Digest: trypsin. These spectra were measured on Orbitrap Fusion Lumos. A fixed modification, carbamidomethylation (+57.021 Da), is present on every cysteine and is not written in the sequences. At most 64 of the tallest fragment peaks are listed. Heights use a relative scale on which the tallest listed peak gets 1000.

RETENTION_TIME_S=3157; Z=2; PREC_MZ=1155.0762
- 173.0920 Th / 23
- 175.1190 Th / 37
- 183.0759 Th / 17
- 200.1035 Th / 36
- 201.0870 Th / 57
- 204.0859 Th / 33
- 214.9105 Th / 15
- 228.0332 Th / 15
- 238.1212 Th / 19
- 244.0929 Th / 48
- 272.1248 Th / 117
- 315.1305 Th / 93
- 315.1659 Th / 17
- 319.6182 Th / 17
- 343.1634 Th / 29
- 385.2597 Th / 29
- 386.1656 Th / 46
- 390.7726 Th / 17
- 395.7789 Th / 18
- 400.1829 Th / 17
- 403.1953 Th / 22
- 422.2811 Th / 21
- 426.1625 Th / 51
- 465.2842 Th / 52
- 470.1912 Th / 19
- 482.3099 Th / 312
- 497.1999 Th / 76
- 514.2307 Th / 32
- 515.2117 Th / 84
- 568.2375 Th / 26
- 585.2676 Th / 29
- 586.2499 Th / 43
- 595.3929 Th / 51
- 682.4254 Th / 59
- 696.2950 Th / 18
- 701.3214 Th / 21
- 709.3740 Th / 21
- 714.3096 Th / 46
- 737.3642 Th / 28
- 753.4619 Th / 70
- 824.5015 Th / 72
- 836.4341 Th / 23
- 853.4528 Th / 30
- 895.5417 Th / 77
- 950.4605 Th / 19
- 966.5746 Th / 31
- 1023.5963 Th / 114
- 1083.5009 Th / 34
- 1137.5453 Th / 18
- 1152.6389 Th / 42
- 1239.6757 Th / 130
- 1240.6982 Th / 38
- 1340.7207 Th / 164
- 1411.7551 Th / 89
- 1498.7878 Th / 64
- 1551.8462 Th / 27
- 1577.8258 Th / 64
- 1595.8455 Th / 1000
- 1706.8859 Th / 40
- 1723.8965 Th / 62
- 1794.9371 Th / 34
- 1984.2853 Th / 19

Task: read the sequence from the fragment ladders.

The neutral mass is 2308.138 Da for the 2+ precursor at m/z 1155.0762.

Reading from the C-terminal end, the y series starts at water plus a proton (19.018):
y1 175.1190: +156.1012 = R
y3 385.2597: +210.1407 = a gap (could be L/I + P, in either order)
y4 482.3099: +97.0502 = P
y5 595.3929: +113.0830 = L/I
y6 682.4254: +87.0325 = S
y7 753.4619: +71.0365 = A
y8 824.5015: +71.0396 = A
y9 895.5417: +71.0402 = A
y10 966.5746: +71.0329 = A
y11 1023.5963: +57.0217 = G
y12 1152.6389: +129.0426 = E
y13 1239.6757: +87.0368 = S
y14 1340.7207: +101.0450 = T
y15 1411.7551: +71.0344 = A
y16 1498.7878: +87.0327 = S
y17 1595.8455: +97.0577 = P
y18 1723.8965: +128.0510 = Q
y19 1794.9371: +71.0406 = A
End of the y ladder to MH+: 514.21 = a gap (residues unknown)

b series, read from the N-terminus, starting from a proton (1.007):
b2 201.0870: +200.0797 = a gap (could be A + E, in either order)
b3 272.1248: +71.0378 = A
b4 343.1634: +71.0386 = A
b5 400.1829: +57.0195 = G
b6 515.2117: +115.0288 = D
b7 586.2499: +71.0382 = A
b8 714.3096: +128.0597 = Q

Reading, N- to C-terminus: [200.0797]AAGDAQPSATSEGAAAASLP[210.1407]R (unresolved stretches are given as masses). Each L may be isoleucine.

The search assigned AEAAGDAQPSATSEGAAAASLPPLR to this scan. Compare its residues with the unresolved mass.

200.0797 Da is AE, whose residues add up to 200.080.
210.1407 Da is PL, whose residues add up to 210.137.
Peptide mass: 2308.130 Da (calculated).

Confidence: 99%
Matched peaks:
173.09 → a2
175.12 → y1
183.08 → b2-H2O
200.10 → int. AQ
201.09 → b2
244.09 → int. AGD
272.12 → b3
315.13 → int. DAQ
315.17 → a4
343.16 → b4
385.26 → y3
400.18 → b5
465.28 → y4-NH3
482.31 → y4
497.20 → b6-H2O
515.21 → b6
568.24 → b7-H2O
586.25 → b7
595.39 → y5
682.43 → y6
696.30 → b8-H2O
714.31 → b8
753.46 → y7
824.50 → y8
853.45 → y18-H2O(2+)
895.54 → y9
966.57 → y10
1023.60 → y11
1152.64 → y12
1239.68 → y13
1340.72 → y14
1411.76 → y15
1498.79 → y16
1577.83 → y17-H2O
1595.85 → y17
1706.89 → y18-NH3
1723.90 → y18
1794.94 → y19